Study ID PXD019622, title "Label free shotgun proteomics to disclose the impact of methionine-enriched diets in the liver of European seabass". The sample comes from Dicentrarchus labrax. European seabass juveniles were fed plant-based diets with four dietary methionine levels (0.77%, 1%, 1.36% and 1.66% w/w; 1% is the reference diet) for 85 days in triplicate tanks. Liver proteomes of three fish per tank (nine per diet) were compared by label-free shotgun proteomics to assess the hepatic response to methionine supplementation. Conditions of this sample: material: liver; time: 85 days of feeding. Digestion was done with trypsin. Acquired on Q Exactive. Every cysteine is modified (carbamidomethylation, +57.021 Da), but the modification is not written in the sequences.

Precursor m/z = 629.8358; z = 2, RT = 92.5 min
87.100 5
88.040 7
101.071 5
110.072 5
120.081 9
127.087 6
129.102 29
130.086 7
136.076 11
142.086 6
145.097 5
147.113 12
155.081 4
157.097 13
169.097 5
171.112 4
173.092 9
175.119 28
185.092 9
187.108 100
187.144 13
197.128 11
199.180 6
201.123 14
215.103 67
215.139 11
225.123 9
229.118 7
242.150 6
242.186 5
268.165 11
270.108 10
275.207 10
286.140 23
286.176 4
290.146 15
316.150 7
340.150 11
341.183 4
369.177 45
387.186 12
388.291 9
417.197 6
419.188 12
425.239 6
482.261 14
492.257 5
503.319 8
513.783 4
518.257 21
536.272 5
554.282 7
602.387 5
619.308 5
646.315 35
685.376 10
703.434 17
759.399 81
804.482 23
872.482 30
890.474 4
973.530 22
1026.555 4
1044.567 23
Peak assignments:
88.040	a1
101.071	Imm-Q
145.097	int(AT-CO)
155.081	int(AT-H2O)
171.112	int(VA)
173.092	int(AT)
175.119	y1
187.108	a2
187.144	int(TI-CO)
197.128	int(TI-H2O)
201.123	int(VE-CO)
215.103	b2
215.139	int(TI)
229.118	int(VE)
242.150	int(LQ)
268.165	int(ATI-H2O)
286.140	b3
286.176	int(ATI)
290.146	y2
369.177	b4-H2O
387.186	b4
419.188	y3
482.261	b5-H2O
513.783	y9-H2O++
518.257	y4
646.315	y5
759.399	y6
872.482	y7
973.530	y8
1026.555	y9-H2O
1044.567	y9
Interpretation: DVATILQVEDR
Estimated probability: 0.99
Alternatives: none
Modifications: none; Elemental formula: C53H91N15O20; Theoretical neutral mass: 1257.6565 Da; Explained intensity: 69%; Cleavages seen: 9 of 10; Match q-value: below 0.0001; Protein match: Malonyl-CoA decarboxylase, mitochondrial (mlycd, A0A8P4G8T6); Organism: Dicentrarchus labrax; Measured neutral mass: 1257.657 Da